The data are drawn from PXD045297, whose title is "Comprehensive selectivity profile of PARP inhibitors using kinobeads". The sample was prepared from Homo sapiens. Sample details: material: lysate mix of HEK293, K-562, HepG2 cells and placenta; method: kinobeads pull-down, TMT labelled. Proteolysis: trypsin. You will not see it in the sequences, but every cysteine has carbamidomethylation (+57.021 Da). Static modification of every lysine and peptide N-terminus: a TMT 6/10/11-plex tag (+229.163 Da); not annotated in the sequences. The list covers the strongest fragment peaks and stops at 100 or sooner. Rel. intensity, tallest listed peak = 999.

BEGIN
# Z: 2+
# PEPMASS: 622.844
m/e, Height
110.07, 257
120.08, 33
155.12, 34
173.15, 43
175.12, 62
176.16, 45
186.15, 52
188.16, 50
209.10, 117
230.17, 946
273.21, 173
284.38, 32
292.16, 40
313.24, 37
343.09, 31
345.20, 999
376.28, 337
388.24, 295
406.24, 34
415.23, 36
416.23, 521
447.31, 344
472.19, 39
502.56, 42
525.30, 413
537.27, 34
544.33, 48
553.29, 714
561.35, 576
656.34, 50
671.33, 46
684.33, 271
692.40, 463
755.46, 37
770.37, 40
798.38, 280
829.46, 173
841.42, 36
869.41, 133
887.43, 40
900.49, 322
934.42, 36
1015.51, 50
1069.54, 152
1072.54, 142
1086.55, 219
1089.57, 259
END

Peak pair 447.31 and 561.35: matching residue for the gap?
A residue mass of 114.04, that of asparagine (N), matches the observed gap of 114.04.

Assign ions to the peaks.
m/z 376.28: y(1)
m/z 447.31: y(2)
m/z 561.35: y(3)
m/z 692.40: y(4)
m/z 829.46: y(5)
m/z 415.23: y(5)^2
m/z 900.49: y(6)
m/z 345.20: b(1)
m/z 416.23: b(2)
m/z 553.29: b(3)
m/z 684.33: b(4)
m/z 798.38: b(5)
m/z 869.41: b(6)
m/z 544.33: y(3)-NH3
m/z 388.24: a(2)
m/z 525.30: a(3)
m/z 656.34: a(4)
m/z 841.42: a(6)
m/z 209.10: int AH
m/z 110.07: Imm-H
m/z 230.17: tag ion

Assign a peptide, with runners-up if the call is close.
DAHMNAK
Certainty: 99%

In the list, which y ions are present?
y1, y2, y3, y4, y5 and y6.

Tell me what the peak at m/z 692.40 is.
The ion y(4) gives the peak at m/z 692.40; it corresponds to the last 4 residues (MNAK), charge 1+.